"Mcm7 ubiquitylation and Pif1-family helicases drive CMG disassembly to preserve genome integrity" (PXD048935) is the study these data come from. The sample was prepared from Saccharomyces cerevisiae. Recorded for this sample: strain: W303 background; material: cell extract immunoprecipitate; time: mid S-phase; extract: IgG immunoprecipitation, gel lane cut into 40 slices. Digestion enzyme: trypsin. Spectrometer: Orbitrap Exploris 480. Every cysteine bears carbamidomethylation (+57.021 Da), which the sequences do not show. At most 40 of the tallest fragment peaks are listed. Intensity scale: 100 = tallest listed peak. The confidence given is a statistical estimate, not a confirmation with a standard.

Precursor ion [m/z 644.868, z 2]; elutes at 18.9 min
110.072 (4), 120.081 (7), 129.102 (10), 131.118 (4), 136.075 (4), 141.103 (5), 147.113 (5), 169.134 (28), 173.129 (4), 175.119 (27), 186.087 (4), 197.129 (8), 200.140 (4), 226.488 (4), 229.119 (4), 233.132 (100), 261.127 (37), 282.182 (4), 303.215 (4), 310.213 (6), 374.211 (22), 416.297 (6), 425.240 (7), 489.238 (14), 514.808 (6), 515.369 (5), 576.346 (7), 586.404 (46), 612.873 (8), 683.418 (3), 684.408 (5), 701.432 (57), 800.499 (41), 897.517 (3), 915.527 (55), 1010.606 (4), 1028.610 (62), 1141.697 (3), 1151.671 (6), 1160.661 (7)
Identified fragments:
175.119 → y1 +R
303.215 → y2 +K
416.297 → y3 +L
515.369 → y4 +V
586.404 → y5 +A
701.432 → y6 +N(deam)
800.499 → y7 +V
915.527 → y8 +D
1028.610 → y9 +L
514.808 → y9(2+)
1141.697 → y10 +I
261.127 → b2 +M(ox)I
374.211 → b3 +L
489.238 → b4 +D
684.408 → y6-17
897.517 → y8-18
1010.606 → y9-18
197.129 → b2-64
310.213 → b3-64
425.240 → b4-64
233.132 → a2
612.873 → precursor-64(2+)
229.119 → int LD
Candidates, best first: {"M(ox)ILDVN(deam)AVLKR": "99%"}
Modifications: oxidation on M1 and deamidation on N6 | Calculated monoisotopic mass: 1287.7221 Da | Explained intensity: 83% | Bonds covered: 10 of 10 | Source protein: Protein DIA2 (DIA2, Q08496) | Precursor neutral mass: 1287.721 Da | Order taken from the database: none